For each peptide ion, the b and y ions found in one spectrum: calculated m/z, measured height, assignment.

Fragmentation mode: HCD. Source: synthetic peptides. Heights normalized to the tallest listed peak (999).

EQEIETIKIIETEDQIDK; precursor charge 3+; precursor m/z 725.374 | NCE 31
MZ:147.113 intensity:384 id:y1
MZ:258.108 intensity:167 id:b2
MZ:262.140 intensity:470 id:y2
MZ:375.224 intensity:343 id:y3
MZ:387.151 intensity:123 id:b3
MZ:486.256 intensity:123 id:b8 2+
MZ:503.282 intensity:186 id:y4
MZ:618.309 intensity:442 id:y5
MZ:666.356 intensity:360 id:y11 2+
MZ:747.352 intensity:157 id:y6
MZ:837.943 intensity:696 id:y14 2+
MZ:848.400 intensity:771 id:y7
MZ:894.485 intensity:397 id:y15 2+
MZ:959.007 intensity:747 id:y16 2+
MZ:977.442 intensity:939 id:y8
MZ:1090.526 intensity:999 id:y9
MZ:1203.610 intensity:486 id:y10
MZ:1331.705 intensity:332 id:y11

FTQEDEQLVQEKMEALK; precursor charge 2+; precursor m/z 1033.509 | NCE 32
MZ:147.113 intensity:462 id:y1
MZ:249.123 intensity:229 id:b2
MZ:260.197 intensity:355 id:y2
MZ:331.234 intensity:402 id:y3
MZ:377.182 intensity:218 id:b3
MZ:460.277 intensity:301 id:y4
MZ:506.225 intensity:209 id:b4
MZ:591.317 intensity:378 id:y5
MZ:621.251 intensity:274 id:b5
MZ:719.412 intensity:452 id:y6
MZ:723.387 intensity:90 id:y12 2+
MZ:750.294 intensity:169 id:b6
MZ:780.901 intensity:74 id:y13 2+
MZ:845.422 intensity:241 id:y14 2+
MZ:848.455 intensity:456 id:y7
MZ:878.353 intensity:252 id:b7
MZ:909.451 intensity:323 id:y15 2+
MZ:959.975 intensity:316 id:y16 2+
MZ:976.513 intensity:971 id:y8
MZ:991.437 intensity:296 id:b8
MZ:1075.582 intensity:999 id:y9
MZ:1090.505 intensity:100 id:b9
MZ:1188.666 intensity:581 id:y10
MZ:1316.724 intensity:390 id:y11
MZ:1445.767 intensity:229 id:y12
MZ:1560.794 intensity:240 id:y13
MZ:1689.836 intensity:66 id:y14

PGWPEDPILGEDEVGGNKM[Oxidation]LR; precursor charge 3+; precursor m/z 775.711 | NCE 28
MZ:155.081 intensity:117 id:b2
MZ:175.119 intensity:61 id:y1
MZ:341.161 intensity:572 id:b3
MZ:396.213 intensity:26 id:y7 2+
MZ:445.747 intensity:61 id:y8 2+
MZ:660.814 intensity:84 id:y12 2+
MZ:682.283 intensity:138 id:b6
MZ:717.356 intensity:83 id:y13 2+
MZ:791.419 intensity:172 id:y7
MZ:822.425 intensity:566 id:y15 2+
MZ:879.938 intensity:117 id:y16 2+
MZ:892.420 intensity:77 id:b8
MZ:944.459 intensity:72 id:y17 2+
MZ:992.986 intensity:999 id:y18 2+
MZ:1005.504 intensity:51 id:b9
MZ:1114.536 intensity:64 id:y20 2+
MZ:1320.621 intensity:82 id:y12
MZ:1433.705 intensity:45 id:y13

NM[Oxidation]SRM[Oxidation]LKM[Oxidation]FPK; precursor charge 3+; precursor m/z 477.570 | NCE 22
MZ:147.113 intensity:113 id:y1
MZ:244.166 intensity:163 id:y2
MZ:262.086 intensity:285 id:b2
MZ:326.631 intensity:52 id:b5 2+
MZ:383.173 intensity:53 id:b6 2+
MZ:390.228 intensity:42 id:y6 2+
MZ:391.234 intensity:39 id:y3
MZ:520.738 intensity:38 id:b8 2+
MZ:538.269 intensity:152 id:y4
MZ:541.796 intensity:67 id:y8 2+
MZ:585.312 intensity:999 id:y9 2+
MZ:594.272 intensity:394 id:b9 2+
MZ:642.799 intensity:165 id:b10 2+
MZ:658.830 intensity:249 id:y10 2+
MZ:666.364 intensity:54 id:y5
MZ:893.433 intensity:31 id:b7

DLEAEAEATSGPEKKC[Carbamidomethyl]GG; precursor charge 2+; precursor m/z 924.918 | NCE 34
MZ:229.118 intensity:967 id:b2
MZ:293.091 intensity:278 id:y3
MZ:358.161 intensity:999 id:b3
MZ:421.186 intensity:396 id:y4
MZ:429.198 intensity:546 id:b4
MZ:460.219 intensity:37 id:y9 2+
MZ:510.743 intensity:38 id:y10 2+
MZ:546.261 intensity:57 id:y11 2+
MZ:549.281 intensity:445 id:y5
MZ:558.241 intensity:281 id:b5
MZ:610.782 intensity:43 id:y12 2+
MZ:629.278 intensity:232 id:b6
MZ:646.301 intensity:104 id:y13 2+
MZ:678.324 intensity:30 id:y6
MZ:710.822 intensity:57 id:y14 2+
MZ:746.341 intensity:155 id:y15 2+
MZ:758.320 intensity:115 id:b7
MZ:775.377 intensity:294 id:y7
MZ:810.862 intensity:86 id:y16 2+
MZ:829.357 intensity:68 id:b8
MZ:832.398 intensity:420 id:y8
MZ:867.404 intensity:45 id:y17 2+
MZ:919.430 intensity:411 id:y9
MZ:930.405 intensity:30 id:b9
MZ:1020.478 intensity:430 id:y10
MZ:1074.459 intensity:19 id:b11
MZ:1091.515 intensity:403 id:y11
MZ:1220.558 intensity:275 id:y12
MZ:1291.595 intensity:295 id:y13
MZ:1420.637 intensity:85 id:y14
MZ:1491.674 intensity:48 id:y15

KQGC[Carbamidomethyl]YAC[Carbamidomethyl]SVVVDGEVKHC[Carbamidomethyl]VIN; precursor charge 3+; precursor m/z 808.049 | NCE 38
MZ:133.061 intensity:999 id:y1
MZ:246.145 intensity:442 id:y2
MZ:257.161 intensity:204 id:b2
MZ:319.142 intensity:115 id:b5 2+
MZ:354.660 intensity:331 id:b6 2+
MZ:474.213 intensity:265 id:b4
MZ:637.276 intensity:554 id:b5
MZ:642.303 intensity:422 id:y5
MZ:708.313 intensity:564 id:b6
MZ:770.398 intensity:194 id:y6
MZ:777.340 intensity:293 id:b14 2+
MZ:868.344 intensity:260 id:b7
MZ:955.376 intensity:681 id:b8
MZ:1054.444 intensity:773 id:b9
MZ:1153.513 intensity:331 id:b10
MZ:1170.557 intensity:194 id:y10
MZ:1252.581 intensity:122 id:b11

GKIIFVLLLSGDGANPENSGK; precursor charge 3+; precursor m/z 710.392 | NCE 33
MZ:147.113 intensity:114 id:y1
MZ:186.124 intensity:134 id:b2
MZ:204.134 intensity:88 id:y2
MZ:291.166 intensity:106 id:y3
MZ:299.208 intensity:102 id:b3
MZ:316.156 intensity:160 id:y6 2+
MZ:373.177 intensity:87 id:y7 2+
MZ:405.209 intensity:191 id:y4
MZ:412.292 intensity:151 id:b4
MZ:534.252 intensity:70 id:y5
MZ:559.360 intensity:65 id:b5
MZ:631.305 intensity:999 id:y6
MZ:658.429 intensity:325 id:b6
MZ:745.348 intensity:408 id:y7
MZ:771.513 intensity:482 id:b7
MZ:816.385 intensity:92 id:y8
MZ:862.983 intensity:61 id:b17 2+
MZ:873.406 intensity:253 id:y9
MZ:884.597 intensity:453 id:b8
MZ:988.433 intensity:103 id:y10
MZ:997.681 intensity:92 id:b9
MZ:1045.454 intensity:256 id:y11
MZ:1132.487 intensity:272 id:y12
MZ:1245.571 intensity:77 id:y13

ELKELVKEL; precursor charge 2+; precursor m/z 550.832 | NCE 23
MZ:132.102 intensity:576 id:y1
MZ:243.134 intensity:400 id:b2
MZ:429.768 intensity:387 id:y7 2+
MZ:485.284 intensity:999 id:b8 2+
MZ:486.310 intensity:622 id:y8 2+
MZ:730.435 intensity:365 id:y6
MZ:858.529 intensity:318 id:y7

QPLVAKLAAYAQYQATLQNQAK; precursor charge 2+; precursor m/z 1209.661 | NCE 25
MZ:339.203 intensity:178 id:b3
MZ:346.208 intensity:220 id:y3
MZ:438.271 intensity:307 id:b4
MZ:460.251 intensity:490 id:y4
MZ:588.310 intensity:479 id:y5
MZ:637.403 intensity:193 id:b6
MZ:701.394 intensity:312 id:y6
MZ:750.487 intensity:252 id:b7
MZ:802.442 intensity:195 id:y7
MZ:821.524 intensity:647 id:b8
MZ:873.479 intensity:461 id:y8
MZ:892.561 intensity:479 id:b9
MZ:955.510 intensity:331 id:y17 2+
MZ:991.029 intensity:259 id:y18 2+
MZ:1001.537 intensity:478 id:y9
MZ:1055.625 intensity:550 id:b10
MZ:1126.662 intensity:463 id:b11
MZ:1136.608 intensity:197 id:b21 2+
MZ:1145.631 intensity:204 id:y21 2+
MZ:1164.601 intensity:621 id:y10
MZ:1254.720 intensity:238 id:b12
MZ:1292.659 intensity:522 id:y11
MZ:1363.696 intensity:999 id:y12
MZ:1417.784 intensity:264 id:b13
MZ:1526.760 intensity:908 id:y13
MZ:1597.797 intensity:974 id:y14
MZ:1668.834 intensity:698 id:y15
MZ:1781.918 intensity:520 id:y16
MZ:1910.013 intensity:300 id:y17
MZ:1981.050 intensity:192 id:y18